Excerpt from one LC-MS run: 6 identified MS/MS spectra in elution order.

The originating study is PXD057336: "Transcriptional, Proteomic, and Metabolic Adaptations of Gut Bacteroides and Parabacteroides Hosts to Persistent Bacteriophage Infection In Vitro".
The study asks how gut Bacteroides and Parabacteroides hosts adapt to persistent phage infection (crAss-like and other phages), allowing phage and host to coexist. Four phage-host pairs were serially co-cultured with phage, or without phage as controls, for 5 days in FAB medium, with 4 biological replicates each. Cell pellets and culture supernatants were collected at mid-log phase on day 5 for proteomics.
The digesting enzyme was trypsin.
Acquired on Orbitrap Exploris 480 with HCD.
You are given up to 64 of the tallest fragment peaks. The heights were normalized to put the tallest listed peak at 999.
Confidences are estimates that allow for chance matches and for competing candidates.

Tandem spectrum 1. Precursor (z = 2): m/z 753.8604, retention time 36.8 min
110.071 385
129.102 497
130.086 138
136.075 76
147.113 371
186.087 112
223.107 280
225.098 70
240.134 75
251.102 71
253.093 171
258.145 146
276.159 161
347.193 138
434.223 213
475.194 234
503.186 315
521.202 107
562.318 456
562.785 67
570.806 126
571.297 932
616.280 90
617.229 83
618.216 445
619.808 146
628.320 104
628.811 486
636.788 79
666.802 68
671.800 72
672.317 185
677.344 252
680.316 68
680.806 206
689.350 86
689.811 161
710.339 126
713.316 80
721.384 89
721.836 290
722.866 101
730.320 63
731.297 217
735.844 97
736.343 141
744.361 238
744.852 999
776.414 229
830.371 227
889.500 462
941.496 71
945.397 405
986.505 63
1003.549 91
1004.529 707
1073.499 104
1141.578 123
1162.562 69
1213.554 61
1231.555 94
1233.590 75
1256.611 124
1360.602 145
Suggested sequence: SYDHN(+0.98)LVDKSAEK (99%)
Fragment annotation:
110.071 385 immonium H
129.102 497 y(1)-H2O
130.086 138 y(1)-NH3
136.075 76 immonium Y
147.113 371 y(1)
186.087 112 unknown
223.107 280 a(2)
225.098 70 DH-CO internal
240.134 75 unknown
251.102 71 b(2)
253.093 171 DH internal
258.145 146 y(2)-H2O
276.159 161 y(2)
347.193 138 y(3)
434.223 213 y(4)
475.194 234 a(4)
503.186 315 b(4)
521.202 107 unknown
562.318 456 y(5)
562.785 67 y(10)-NH3^2
570.806 126 unknown
571.297 932 y(10)^2
616.280 90 b(11)^2
617.229 83 unknown
618.216 445 b(5)
619.808 146 y(11)-H2O^2
628.320 104 unknown
628.811 486 y(11)^2
636.788 79 unknown
666.802 68 unknown
671.800 72 b(12)-H2O^2
672.317 185 unknown
677.344 252 y(6)
680.316 68 unknown
680.806 206 b(12)^2
689.350 86 unknown
689.811 161 unknown
710.339 126 y(12)^2
713.316 80 unknown
721.384 89 unknown
721.836 290 unknown
722.866 101 unknown
730.320 63 unknown
731.297 217 b(6)
735.844 97 unknown
736.343 141 unknown
744.361 238 unknown
744.852 999 precursor-H2O^2
776.414 229 y(7)
830.371 227 b(7)
889.500 462 y(8)
941.496 71 unknown
945.397 405 b(8)
986.505 63 y(9)-H2O
1003.549 91 unknown
1004.529 707 y(9)
1073.499 104 b(9)
1141.578 123 y(10)
1162.562 69 unknown
1213.554 61 b(11)-H2O
1231.555 94 b(11)
1233.590 75 unknown
1256.611 124 y(11)
1360.602 145 b(12)

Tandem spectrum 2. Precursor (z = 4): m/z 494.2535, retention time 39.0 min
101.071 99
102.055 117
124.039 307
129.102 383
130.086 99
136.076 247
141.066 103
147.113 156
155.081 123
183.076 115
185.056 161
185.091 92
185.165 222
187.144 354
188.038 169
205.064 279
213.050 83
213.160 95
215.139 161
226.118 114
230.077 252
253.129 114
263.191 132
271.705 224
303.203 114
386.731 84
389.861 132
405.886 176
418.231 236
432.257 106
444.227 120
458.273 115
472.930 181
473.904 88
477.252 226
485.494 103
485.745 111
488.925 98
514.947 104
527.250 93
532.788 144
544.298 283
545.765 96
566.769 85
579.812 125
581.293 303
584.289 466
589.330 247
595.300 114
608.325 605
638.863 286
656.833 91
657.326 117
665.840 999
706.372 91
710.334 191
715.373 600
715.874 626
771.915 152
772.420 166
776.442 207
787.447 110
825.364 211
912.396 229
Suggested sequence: DNTTIVN(+0.98)GAGDKQNIKER (99%)
Fragment annotation:
101.071 99 immonium Q
102.055 117 immonium E
124.039 307 unknown
129.102 383 unknown
130.086 99 unknown
136.076 247 unknown
141.066 103 unknown
147.113 156 unknown
155.081 123 unknown
183.076 115 unknown
185.056 161 unknown
185.091 92 unknown
185.165 222 unknown
187.144 354 unknown
188.038 169 unknown
205.064 279 unknown
213.050 83 b(2)-NH3
213.160 95 unknown
215.139 161 unknown
226.118 114 unknown
230.077 252 b(2)
253.129 114 unknown
263.191 132 unknown
271.705 224 unknown
303.203 114 unknown
386.731 84 unknown
389.861 132 unknown
405.886 176 y(11)^3
418.231 236 unknown
432.257 106 y(3)
444.227 120 y(12)^3
458.273 115 y(7)^2
472.930 181 unknown
473.904 88 unknown
477.252 226 y(13)^3
485.494 103 unknown
485.745 111 unknown
488.925 98 unknown
514.947 104 y(14)^3
527.250 93 b(5)-H2O
532.788 144 unknown
544.298 283 y(9)^2
545.765 96 unknown
566.769 85 unknown
579.812 125 y(10)^2
581.293 303 unknown
584.289 466 unknown
589.330 247 unknown
595.300 114 unknown
608.325 605 y(11)^2
638.863 286 unknown
656.833 91 y(12)-H2O^2
657.326 117 y(12)-NH3^2
665.840 999 y(12)^2
706.372 91 y(13)-H2O^2
710.334 191 unknown
715.373 600 y(13)^2
715.874 626 y(13)^2 13C
771.915 152 y(14)^2
772.420 166 y(14)^2 13C
776.442 207 unknown
787.447 110 y(6)
825.364 211 unknown
912.396 229 unknown

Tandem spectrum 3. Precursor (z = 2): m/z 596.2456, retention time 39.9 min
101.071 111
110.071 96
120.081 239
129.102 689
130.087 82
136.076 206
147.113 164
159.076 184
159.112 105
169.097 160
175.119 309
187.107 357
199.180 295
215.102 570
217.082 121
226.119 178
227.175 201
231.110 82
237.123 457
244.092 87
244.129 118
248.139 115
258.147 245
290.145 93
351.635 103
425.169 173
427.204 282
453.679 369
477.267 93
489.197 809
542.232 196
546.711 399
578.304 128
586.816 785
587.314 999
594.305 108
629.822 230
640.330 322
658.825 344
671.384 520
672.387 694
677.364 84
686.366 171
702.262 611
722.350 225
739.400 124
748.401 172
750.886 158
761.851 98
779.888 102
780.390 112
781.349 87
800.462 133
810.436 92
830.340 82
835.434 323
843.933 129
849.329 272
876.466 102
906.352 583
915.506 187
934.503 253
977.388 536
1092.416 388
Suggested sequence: VDAGFC(+57.02)DHDR (99%)
Fragment annotation:
101.071 111 unknown
110.071 96 immonium H
120.081 239 immonium F
129.102 689 unknown
130.087 82 unknown
136.076 206 unknown
147.113 164 unknown
159.076 184 unknown
159.112 105 unknown
169.097 160 unknown
175.119 309 y(1)
187.107 357 a(2)
199.180 295 unknown
215.102 570 b(2)
217.082 121 unknown
226.119 178 unknown
227.175 201 unknown
231.110 82 unknown
237.123 457 unknown
244.092 87 DAG internal
244.129 118 unknown
248.139 115 unknown
258.147 245 a(3)
290.145 93 y(2)
351.635 103 y(5)^2
425.169 173 y(6)^2
427.204 282 y(3)
453.679 369 y(7)^2
477.267 93 unknown
489.197 809 y(8)^2
542.232 196 y(4)
546.711 399 y(9)^2
578.304 128 unknown
586.816 785 unknown
587.314 999 unknown
594.305 108 unknown
629.822 230 unknown
640.330 322 unknown
658.825 344 unknown
671.384 520 unknown
672.387 694 unknown
677.364 84 unknown
686.366 171 unknown
702.262 611 y(5)
722.350 225 unknown
739.400 124 unknown
748.401 172 unknown
750.886 158 unknown
761.851 98 unknown
779.888 102 unknown
780.390 112 unknown
781.349 87 unknown
800.462 133 unknown
810.436 92 unknown
830.340 82 unknown
835.434 323 unknown
843.933 129 unknown
849.329 272 y(6)
876.466 102 unknown
906.352 583 y(7)
915.506 187 unknown
934.503 253 unknown
977.388 536 y(8)
1092.416 388 y(9)

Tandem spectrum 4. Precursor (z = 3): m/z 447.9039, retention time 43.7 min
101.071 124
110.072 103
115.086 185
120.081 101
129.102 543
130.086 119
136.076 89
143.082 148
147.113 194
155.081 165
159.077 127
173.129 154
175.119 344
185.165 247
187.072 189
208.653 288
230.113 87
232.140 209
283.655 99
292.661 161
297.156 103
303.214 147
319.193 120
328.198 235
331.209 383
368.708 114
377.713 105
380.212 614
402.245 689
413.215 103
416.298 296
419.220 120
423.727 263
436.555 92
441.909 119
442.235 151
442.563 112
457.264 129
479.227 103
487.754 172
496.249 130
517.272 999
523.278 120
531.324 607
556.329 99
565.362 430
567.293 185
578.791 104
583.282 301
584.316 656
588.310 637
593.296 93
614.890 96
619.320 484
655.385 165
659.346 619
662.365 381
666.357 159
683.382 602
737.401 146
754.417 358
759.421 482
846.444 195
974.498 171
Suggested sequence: NVT(-18.01)AGASPMDIKR (85%)
Fragment annotation:
101.071 124 unknown
110.072 103 unknown
115.086 185 unknown
120.081 101 unknown
129.102 543 unknown
130.086 119 unknown
136.076 89 unknown
143.082 148 unknown
147.113 194 unknown
155.081 165 unknown
159.077 127 unknown
173.129 154 unknown
175.119 344 y(1)
185.165 247 unknown
187.072 189 unknown
208.653 288 y(3)^2
230.113 87 unknown
232.140 209 unknown
283.655 99 unknown
292.661 161 unknown
297.156 103 b(3)
303.214 147 y(2)
319.193 120 unknown
328.198 235 unknown
331.209 383 unknown
368.708 114 unknown
377.713 105 unknown
380.212 614 y(6)^2
402.245 689 unknown
413.215 103 unknown
416.298 296 y(3)
419.220 120 unknown
423.727 263 y(7)^2
436.555 92 unknown
441.909 119 unknown
442.235 151 unknown
442.563 112 unknown
457.264 129 unknown
479.227 103 b(6)-NH3
487.754 172 y(9)^2
496.249 130 b(6)
517.272 999 unknown
523.278 120 y(10)^2
531.324 607 y(4)
556.329 99 unknown
565.362 430 unknown
567.293 185 unknown
578.791 104 unknown
583.282 301 b(7)
584.316 656 unknown
588.310 637 unknown
593.296 93 unknown
614.890 96 unknown
619.320 484 unknown
655.385 165 unknown
659.346 619 unknown
662.365 381 y(5)
666.357 159 unknown
683.382 602 unknown
737.401 146 unknown
754.417 358 unknown
759.421 482 y(6)
846.444 195 y(7)
974.498 171 y(9)

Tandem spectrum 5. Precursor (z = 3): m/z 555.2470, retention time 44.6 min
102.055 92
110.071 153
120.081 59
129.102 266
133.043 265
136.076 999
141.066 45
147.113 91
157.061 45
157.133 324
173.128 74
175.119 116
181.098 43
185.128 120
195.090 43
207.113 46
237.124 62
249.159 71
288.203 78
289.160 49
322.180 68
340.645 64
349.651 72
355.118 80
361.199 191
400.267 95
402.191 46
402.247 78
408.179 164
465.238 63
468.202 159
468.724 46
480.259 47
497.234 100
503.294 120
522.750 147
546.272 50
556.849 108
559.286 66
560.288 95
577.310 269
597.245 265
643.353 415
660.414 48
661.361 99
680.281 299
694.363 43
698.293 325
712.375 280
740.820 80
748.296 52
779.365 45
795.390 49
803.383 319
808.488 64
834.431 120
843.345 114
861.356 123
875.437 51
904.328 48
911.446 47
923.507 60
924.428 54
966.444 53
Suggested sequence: HGC(+57.02)LETYC(+57.02)S(-18.01)ATGVAR (85%) or HGC(+57.02)LETYC(+57.02)SAT(-18.01)GVAR (5%)
Fragment annotation, assuming the first:
102.055 92 immonium E
110.071 153 immonium H
120.081 59 unknown
129.102 266 unknown
133.043 265 immonium C(cam)
136.076 999 immonium Y
141.066 45 S(-18.01)A internal
147.113 91 unknown
157.061 45 unknown
157.133 324 unknown
173.128 74 unknown
175.119 116 y(1)
181.098 43 unknown
185.128 120 unknown
195.090 43 b(2)
207.113 46 unknown
237.124 62 unknown
249.159 71 unknown
288.203 78 unknown
289.160 49 unknown
322.180 68 y(7)^2
340.645 64 b(6)-H2O^2
349.651 72 b(6)^2
355.118 80 b(3)
361.199 191 unknown
400.267 95 unknown
402.191 46 y(8)^2
402.247 78 y(4)
408.179 164 unknown
465.238 63 unknown
468.202 159 b(4)
468.724 46 unknown
480.259 47 unknown
497.234 100 unknown
503.294 120 y(5)
522.750 147 unknown
546.272 50 unknown
556.849 108 unknown
559.286 66 unknown
560.288 95 unknown
577.310 269 unknown
597.245 265 b(5)
643.353 415 y(7)
660.414 48 unknown
661.361 99 unknown
680.281 299 b(6)-H2O
694.363 43 unknown
698.293 325 b(6)
712.375 280 unknown
740.820 80 unknown
748.296 52 unknown
779.365 45 unknown
795.390 49 unknown
803.383 319 y(8)
808.488 64 unknown
834.431 120 unknown
843.345 114 b(7)-H2O
861.356 123 b(7)
875.437 51 unknown
904.328 48 unknown
911.446 47 unknown
923.507 60 unknown
924.428 54 unknown
966.444 53 y(9)

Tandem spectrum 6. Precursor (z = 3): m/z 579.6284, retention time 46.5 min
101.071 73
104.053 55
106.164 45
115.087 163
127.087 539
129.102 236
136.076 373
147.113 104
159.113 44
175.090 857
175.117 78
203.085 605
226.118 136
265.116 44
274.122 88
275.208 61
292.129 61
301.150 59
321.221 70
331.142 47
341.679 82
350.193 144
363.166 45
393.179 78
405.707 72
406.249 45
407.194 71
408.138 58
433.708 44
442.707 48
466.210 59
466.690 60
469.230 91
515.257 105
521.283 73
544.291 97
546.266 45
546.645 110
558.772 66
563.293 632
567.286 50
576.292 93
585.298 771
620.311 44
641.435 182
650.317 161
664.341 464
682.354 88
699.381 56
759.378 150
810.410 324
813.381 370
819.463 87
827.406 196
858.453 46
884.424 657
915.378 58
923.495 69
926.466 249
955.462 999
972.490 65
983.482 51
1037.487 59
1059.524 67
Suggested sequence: LREADPQLYEDMKK picked at isotope +1 (99%)
Fragment annotation:
101.071 73 immonium Q
104.053 55 immonium M
106.164 45 unknown
115.087 163 unknown
127.087 539 b(2)-NH3^2
129.102 236 y(1)-H2O
136.076 373 immonium Y
147.113 104 y(1)
159.113 44 unknown
175.090 857 unknown
175.117 78 unknown
203.085 605 unknown
226.118 136 unknown
265.116 44 unknown
274.122 88 unknown
275.208 61 y(2)
292.129 61 unknown
301.150 59 unknown
321.221 70 unknown
331.142 47 unknown
341.679 82 b(6)^2
350.193 144 unknown
363.166 45 unknown
393.179 78 unknown
405.707 72 b(7)^2
406.249 45 y(3)
407.194 71 y(6)^2
408.138 58 YED internal
433.708 44 unknown
442.707 48 unknown
466.210 59 unknown
466.690 60 unknown
469.230 91 unknown
515.257 105 unknown
521.283 73 unknown
544.291 97 unknown
546.266 45 unknown
546.645 110 unknown
558.772 66 unknown
563.293 632 unknown
567.286 50 b(5)-H2O
576.292 93 y(9)^2
585.298 771 b(5)
620.311 44 unknown
641.435 182 unknown
650.317 161 y(5)
664.341 464 b(6)-H2O
682.354 88 b(6)
699.381 56 unknown
759.378 150 unknown
810.410 324 b(7)
813.381 370 y(6)
819.463 87 unknown
827.406 196 unknown
858.453 46 unknown
884.424 657 unknown
915.378 58 unknown
923.495 69 b(8)
926.466 249 y(7)
955.462 999 unknown
972.490 65 unknown
983.482 51 unknown
1037.487 59 y(8)-NH3
1059.524 67 unknown